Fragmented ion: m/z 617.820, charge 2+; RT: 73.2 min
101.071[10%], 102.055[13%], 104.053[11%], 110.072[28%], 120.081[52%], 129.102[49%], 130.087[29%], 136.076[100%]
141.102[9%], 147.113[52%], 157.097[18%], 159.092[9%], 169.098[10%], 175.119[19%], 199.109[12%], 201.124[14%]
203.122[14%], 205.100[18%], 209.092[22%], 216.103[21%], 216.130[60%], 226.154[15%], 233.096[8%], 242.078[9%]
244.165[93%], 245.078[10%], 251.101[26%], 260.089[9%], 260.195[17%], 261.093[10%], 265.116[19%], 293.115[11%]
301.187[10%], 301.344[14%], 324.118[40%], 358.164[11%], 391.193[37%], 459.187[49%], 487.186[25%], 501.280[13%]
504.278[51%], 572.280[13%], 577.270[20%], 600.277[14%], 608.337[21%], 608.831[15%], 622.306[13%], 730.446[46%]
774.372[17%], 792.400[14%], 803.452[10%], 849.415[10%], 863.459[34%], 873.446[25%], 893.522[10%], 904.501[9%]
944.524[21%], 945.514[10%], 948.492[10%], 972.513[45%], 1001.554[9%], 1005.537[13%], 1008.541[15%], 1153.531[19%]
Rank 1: EPDYILLSER
How sure: 99%
Alternatives: none close
Elemental formula: C55H87N13O19
Calculated monoisotopic mass: 1233.6241 Da
Cleavages seen: 5 of 9
Source protein: Double-stranded RNA-binding protein Staufen homolog 2 (Stau2, Q8CJ67)
Protein's organism: Mus musculus
Precursor neutral mass: 1233.625 Da
Order not shown by the fragments: E1-P2, D3-Y4, S8-E9
Annotation: {"y(1)": 175.119, "y(3)": 391.193, "y(4)": 504.278, "y(6)": 730.446, "y(8)": 1008.541, "b(2)-H2O": 209.092, "b(3)-H2O": 324.118, "b(4)-H2O": 487.186, "a(1)": 102.055, "a(2)": 199.109, "imm(Y)": 136.076}

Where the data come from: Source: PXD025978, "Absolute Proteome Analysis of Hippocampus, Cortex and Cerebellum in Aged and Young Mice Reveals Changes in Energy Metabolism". The origin of the sample is Mus musculus. The sample: strain: C57BL/10J; extract: SDS lysate, MED FASP LysC and trypsin digest. Proteolysis was carried out with trypsin. Spectra from Q Exactive HF, fragmentation method HCD.